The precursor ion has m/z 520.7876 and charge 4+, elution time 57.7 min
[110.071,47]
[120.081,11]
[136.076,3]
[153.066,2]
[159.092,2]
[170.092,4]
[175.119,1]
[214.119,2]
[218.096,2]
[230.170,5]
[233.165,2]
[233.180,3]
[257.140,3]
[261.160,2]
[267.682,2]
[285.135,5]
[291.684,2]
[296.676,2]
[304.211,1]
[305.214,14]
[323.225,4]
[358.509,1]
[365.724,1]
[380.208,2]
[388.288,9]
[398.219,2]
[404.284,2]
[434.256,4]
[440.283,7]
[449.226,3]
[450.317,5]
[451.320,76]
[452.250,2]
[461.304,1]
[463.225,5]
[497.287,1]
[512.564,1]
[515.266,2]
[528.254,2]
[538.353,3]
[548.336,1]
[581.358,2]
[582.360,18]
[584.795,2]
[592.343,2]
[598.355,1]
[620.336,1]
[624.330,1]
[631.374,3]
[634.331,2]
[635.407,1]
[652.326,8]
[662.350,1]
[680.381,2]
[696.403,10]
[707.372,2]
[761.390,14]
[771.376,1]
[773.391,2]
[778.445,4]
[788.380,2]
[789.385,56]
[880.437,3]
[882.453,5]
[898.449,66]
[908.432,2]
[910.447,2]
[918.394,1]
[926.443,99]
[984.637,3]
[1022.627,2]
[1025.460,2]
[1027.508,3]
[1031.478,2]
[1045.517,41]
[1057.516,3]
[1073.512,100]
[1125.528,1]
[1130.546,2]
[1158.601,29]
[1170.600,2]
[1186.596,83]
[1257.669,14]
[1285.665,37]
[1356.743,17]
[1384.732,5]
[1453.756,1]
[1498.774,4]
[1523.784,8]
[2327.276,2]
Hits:
#1 [+304.2071]-EW[+31.9898]HHFLVVNMK[+304.2071], probability 90%
Modifications: a TMTpro tag on the N-terminus, dioxidation on W2 and a TMTpro tag on K11
Mass error: -0.4 ppm
Share of listed intensity explained: 85%
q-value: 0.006
Precursor neutral mass: 2079.121 Da
Stretches of unproven order: none
Peak annotations: 110.071 is immonium H | 120.081 is immonium F | 159.092 is immonium W | 214.119 is internal VN | 233.165 is internal FL-CO | 257.140 is internal HF-CO | 261.160 is internal FL | 285.135 is internal HF | 291.684 is y2++ | 305.214 is tag ion | 358.509 is b5+++ | 398.219 is internal HFL | 434.256 is b1 | 451.320 is y1 | 497.287 is internal HFLV | 528.254 is b5-H2O++ | 582.360 is y2 | 584.795 is b6-H2O++ | 624.330 is a2 | 634.331 is b7-H2O++ | 652.326 is b2 | 696.403 is y3 | 761.390 is a3 | 771.376 is b3-H2O | 778.445 is y4-NH3 | 789.385 is b3 | 898.449 is a4 | 908.432 is b4-H2O | 926.443 is b4 | 1045.517 is a5 | 1073.512 is b5 | 1158.601 is a6 | 1186.596 is b6 | 1257.669 is a7 | 1285.665 is b7 | 1356.743 is a8 | 1384.732 is b8 | 1498.774 is b9

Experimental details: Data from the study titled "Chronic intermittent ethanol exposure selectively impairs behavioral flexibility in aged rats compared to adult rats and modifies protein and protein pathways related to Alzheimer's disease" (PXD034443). Sampled organism(s): Rattus norvegicus. The sample: material: hippocampus; time: young adult (8 weeks old at start); tmt mix: ethanol gavage and water gavage rats; fraction: 14. Digestion: trypsin. Mass spectrometer: Q Exactive HF.